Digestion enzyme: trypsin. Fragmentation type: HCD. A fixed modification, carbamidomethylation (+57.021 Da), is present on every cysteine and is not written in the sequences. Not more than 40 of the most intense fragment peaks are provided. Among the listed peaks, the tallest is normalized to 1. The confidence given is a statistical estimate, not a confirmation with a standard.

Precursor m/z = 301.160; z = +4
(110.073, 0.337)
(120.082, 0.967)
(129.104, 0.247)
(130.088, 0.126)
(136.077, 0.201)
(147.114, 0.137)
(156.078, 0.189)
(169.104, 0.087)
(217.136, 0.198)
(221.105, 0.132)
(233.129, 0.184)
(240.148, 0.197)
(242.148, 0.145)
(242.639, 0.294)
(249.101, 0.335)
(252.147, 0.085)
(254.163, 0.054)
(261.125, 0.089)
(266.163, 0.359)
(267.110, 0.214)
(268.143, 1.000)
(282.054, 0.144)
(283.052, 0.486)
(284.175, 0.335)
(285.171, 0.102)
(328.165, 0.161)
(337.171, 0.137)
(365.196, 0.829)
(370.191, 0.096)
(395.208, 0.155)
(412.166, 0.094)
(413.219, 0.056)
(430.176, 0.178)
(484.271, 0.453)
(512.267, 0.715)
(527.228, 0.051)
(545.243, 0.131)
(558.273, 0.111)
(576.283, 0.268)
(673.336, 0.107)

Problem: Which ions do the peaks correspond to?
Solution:
147.114,y1
284.175,y2
413.219,y3
576.283,y4
673.336,y5
337.171,y5^2
285.171,b2
395.208,b6^2
129.104,y1-H2O
130.088,y1-NH3
266.163,y2-H2O
558.273,y4-H2O
328.165,y5-H2O^2
268.143,b2-NH3
365.196,b3-NH3
512.267,b4-NH3
233.129,int(PY-CO)
249.101,int(EH-H2O)
254.163,int(RP)
261.125,int(PY)
267.110,int(EH)
412.166,int(YEH-H2O)
430.176,int(YEH)
527.228,int(PYEH)
110.073,immonium H
120.082,immonium F
136.077,immonium Y

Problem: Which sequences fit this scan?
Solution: QRPFPYEHK (confident, 99%)

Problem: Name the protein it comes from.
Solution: Protein ARMCX6 (ARMCX6, Q7L4S7), residues 102 to 110.

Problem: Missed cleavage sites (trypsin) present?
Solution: No.